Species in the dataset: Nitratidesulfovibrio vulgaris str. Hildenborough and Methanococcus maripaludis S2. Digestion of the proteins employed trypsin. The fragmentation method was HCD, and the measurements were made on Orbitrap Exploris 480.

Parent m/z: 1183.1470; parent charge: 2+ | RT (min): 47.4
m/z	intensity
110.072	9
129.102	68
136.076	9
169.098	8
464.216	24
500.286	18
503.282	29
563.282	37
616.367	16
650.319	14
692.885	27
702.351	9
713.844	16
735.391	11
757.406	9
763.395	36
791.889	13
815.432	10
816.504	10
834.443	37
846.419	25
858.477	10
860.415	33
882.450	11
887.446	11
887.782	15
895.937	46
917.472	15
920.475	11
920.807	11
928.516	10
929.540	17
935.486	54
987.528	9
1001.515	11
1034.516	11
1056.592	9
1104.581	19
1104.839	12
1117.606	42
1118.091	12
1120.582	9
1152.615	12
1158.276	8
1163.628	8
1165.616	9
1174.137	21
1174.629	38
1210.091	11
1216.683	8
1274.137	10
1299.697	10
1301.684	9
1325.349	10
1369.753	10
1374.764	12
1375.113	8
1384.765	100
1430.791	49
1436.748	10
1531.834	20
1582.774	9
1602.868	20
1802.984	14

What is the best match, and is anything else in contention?
  YGKDVSLATPSFAVAELLKNEL [85%]
  YGKDVSLATPSFAVAELLKNEI [15%]
I/L variants: identical fragment masses.

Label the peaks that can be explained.
136.076,immonium Y
464.216,b4
503.282,y4
563.282,b5
616.367,y5
650.319,b6
757.406,y14-H2O++
763.395,b7
834.443,b8
858.477,y7
917.472,b9-H2O
929.540,y8
935.486,b9
987.528,b19-NH3++
1117.606,b21++
1174.137,prec-H2O++
1174.629,prec-NH3++
1430.791,y13
1436.748,b14
1531.834,y14
1602.868,y15
1802.984,y17

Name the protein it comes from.
Conserved archaeal protein (MMP0072, Q6M145, Methanococcus maripaludis), residues 305 to 326.

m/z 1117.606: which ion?
Peak m/z 1117.606 -> b21++: the first 21 residues (YGKDVSLATPSFAVAELLKNE), charge 2+.